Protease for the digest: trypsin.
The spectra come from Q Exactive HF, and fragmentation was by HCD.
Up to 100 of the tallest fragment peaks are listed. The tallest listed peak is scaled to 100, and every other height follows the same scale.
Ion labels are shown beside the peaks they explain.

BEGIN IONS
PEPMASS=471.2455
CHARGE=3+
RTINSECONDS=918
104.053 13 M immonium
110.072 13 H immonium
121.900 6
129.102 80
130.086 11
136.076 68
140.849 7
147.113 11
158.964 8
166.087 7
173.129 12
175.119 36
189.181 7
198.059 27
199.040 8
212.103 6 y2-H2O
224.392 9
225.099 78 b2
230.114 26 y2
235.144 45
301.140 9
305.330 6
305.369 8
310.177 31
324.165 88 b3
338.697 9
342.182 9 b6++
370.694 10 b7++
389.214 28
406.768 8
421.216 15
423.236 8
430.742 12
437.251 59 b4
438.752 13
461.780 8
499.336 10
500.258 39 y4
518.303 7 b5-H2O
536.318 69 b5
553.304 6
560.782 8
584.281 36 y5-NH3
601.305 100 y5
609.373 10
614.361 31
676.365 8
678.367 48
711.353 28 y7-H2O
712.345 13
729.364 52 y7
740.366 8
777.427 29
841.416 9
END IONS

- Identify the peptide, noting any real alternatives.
  1) SHVIVM(ox)GATNRPN: 0.99

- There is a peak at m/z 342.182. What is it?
  The ion b6++ gives the peak at m/z 342.182; it corresponds to the first 6 residues (SHVIVM), charge 2+.